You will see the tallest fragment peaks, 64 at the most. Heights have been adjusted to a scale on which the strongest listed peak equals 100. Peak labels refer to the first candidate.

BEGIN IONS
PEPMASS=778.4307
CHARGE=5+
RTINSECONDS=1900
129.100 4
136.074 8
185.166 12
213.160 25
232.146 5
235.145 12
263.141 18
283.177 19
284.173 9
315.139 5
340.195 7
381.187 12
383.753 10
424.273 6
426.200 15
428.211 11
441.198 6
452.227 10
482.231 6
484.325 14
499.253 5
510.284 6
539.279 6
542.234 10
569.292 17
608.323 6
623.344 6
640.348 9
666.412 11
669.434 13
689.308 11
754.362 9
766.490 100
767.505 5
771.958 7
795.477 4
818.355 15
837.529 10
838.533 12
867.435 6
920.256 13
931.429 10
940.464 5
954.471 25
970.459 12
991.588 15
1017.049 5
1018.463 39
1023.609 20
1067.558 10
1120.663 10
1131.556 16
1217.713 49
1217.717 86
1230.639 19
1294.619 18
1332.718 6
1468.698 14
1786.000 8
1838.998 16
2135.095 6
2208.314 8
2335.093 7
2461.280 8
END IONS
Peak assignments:
y4: 484.325
y6 +GK: 669.434
y7 +P: 766.490
y7^2: 383.753
y8 +A: 837.529
y9 +W: 1023.609
y10 +P: 1120.663
y11 +P: 1217.717
y16: 1786.000
y20: 2208.314
b2 +VL: 213.160
b6-NH3: 623.344
a2: 185.166
internal-PGK: 283.177
internal-LAEN: 428.211
internal-DPID: 441.198
internal-PPWA: 452.227
Suggested sequence: VLAENLAGPGKPSTETDPVLIKDPIDPPWAPGKPVIR [fairly high]
Modified residues: none
Elemental formula: C178H287N45O52
Mass error: -0.7 ppm
Matched intensity: 41%
Bond coverage: 10 of 36
Protein's organism: Dicentrarchus labrax
Neutral mass: 3887.117 Da
Residues whose order the peaks leave open: V1-L2, A3-D17, P18-I21, K22-D26, G32-K33, P34-R37

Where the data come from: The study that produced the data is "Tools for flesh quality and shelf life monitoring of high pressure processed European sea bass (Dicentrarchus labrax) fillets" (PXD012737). Sample organism: Dicentrarchus labrax. Sample conditions: run type: pooled QC. Proteins were subjected to digestion with trypsin. Mass spectrometer used: TripleTOF 5600.